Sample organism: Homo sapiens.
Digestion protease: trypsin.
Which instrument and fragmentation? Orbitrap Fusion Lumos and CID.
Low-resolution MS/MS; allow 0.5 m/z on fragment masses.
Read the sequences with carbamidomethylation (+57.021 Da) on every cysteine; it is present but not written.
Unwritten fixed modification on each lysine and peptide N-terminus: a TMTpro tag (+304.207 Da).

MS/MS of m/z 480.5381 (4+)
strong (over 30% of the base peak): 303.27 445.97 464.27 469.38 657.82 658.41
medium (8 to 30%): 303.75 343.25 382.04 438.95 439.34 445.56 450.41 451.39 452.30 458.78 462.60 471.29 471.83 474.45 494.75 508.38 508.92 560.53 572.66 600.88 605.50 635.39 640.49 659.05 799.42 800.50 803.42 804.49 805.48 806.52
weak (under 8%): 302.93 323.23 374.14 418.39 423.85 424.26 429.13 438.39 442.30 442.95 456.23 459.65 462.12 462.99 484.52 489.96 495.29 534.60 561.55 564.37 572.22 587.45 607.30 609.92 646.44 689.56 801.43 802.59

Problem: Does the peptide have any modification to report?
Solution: No.

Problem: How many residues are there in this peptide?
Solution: Number of residues: 13.

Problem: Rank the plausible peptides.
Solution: RGDIIGVQGNPGK
ID confidence: 99%
Could also be: n/a

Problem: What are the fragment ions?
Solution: 303.27 [y3^2] | 657.82 [b10^2] | 508.38 [y2 or b7^2] | 451.39 [y1] | 572.66 [b8^2] | 605.50 [y3] | 458.78 [b6^2] | 600.88 [b9^2]